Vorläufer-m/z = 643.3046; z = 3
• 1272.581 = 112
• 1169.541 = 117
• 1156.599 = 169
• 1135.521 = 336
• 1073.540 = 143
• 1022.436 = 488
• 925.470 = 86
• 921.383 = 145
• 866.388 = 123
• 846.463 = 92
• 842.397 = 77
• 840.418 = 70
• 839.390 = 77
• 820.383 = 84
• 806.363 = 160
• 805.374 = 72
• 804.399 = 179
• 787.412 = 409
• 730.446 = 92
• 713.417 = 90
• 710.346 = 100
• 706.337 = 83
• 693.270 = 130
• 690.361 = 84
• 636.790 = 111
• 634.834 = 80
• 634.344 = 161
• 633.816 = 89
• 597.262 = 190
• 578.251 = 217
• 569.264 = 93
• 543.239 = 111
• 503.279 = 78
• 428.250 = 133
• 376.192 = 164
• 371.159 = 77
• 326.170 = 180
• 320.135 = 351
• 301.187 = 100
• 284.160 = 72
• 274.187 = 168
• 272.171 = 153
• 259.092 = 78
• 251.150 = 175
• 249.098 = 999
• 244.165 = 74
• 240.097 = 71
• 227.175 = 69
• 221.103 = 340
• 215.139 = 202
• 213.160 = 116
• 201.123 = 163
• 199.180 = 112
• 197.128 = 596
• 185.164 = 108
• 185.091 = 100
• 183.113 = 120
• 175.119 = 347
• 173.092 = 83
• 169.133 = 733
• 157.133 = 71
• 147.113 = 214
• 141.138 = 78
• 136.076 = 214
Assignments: 175.119: y1 +R, 376.192: y3 +SN, 578.251: y5 +SD, 806.363: y7 +ID, 921.383: y8 +D, 1022.436: y9 +T, 1135.521: y10 +L, 1272.581: y11 +H, 636.790: y11++, 866.388: y16++, 197.128: b2 +[Delta:H(2)C(2)]-VA, 284.160: b3 +S, 543.239: b6 +GSD, 710.346: b14-H2O++, 169.133: a2
Best hit: [Delta:H(2)C(2)]-VASGSDLHLTDIDSDSNR (prob. 0.80)

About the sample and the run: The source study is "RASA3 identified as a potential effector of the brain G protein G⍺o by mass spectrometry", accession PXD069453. Sample: Mus musculus. The peptides result from digestion with trypsin. Source instrument: Q Exactive Plus.